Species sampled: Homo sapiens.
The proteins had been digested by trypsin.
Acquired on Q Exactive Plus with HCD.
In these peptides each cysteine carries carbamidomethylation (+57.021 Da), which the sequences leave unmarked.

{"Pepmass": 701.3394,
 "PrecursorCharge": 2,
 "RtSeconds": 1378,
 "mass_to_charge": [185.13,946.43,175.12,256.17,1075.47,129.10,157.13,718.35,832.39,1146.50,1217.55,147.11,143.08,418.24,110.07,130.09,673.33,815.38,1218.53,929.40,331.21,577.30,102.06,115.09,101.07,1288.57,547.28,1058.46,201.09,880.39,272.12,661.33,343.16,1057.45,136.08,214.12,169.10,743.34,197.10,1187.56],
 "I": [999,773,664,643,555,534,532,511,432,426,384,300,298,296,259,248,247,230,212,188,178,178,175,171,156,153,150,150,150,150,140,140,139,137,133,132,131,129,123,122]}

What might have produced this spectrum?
{"IAAAENNGNESGVR": "99%"}

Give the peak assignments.
* 102.06 = E immonium
* 115.09 = internal AA-CO
* 143.08 = internal AA
* 157.13 = a2
* 175.12 = y1
* 185.13 = b2
* 201.09 = internal AE
* 214.12 = internal AAA
* 256.17 = b3
* 272.12 = internal AAE
* 331.21 = y3
* 343.16 = internal AAAE
* 418.24 = y4
* 547.28 = y5
* 661.33 = y6
* 718.35 = y7
* 832.39 = y8
* 929.40 = y9-NH3
* 946.43 = y9
* 1057.45 = y10-H2O
* 1058.46 = y10-NH3
* 1075.47 = y10
* 1146.50 = y11
* 1217.55 = y12
* 1288.57 = y13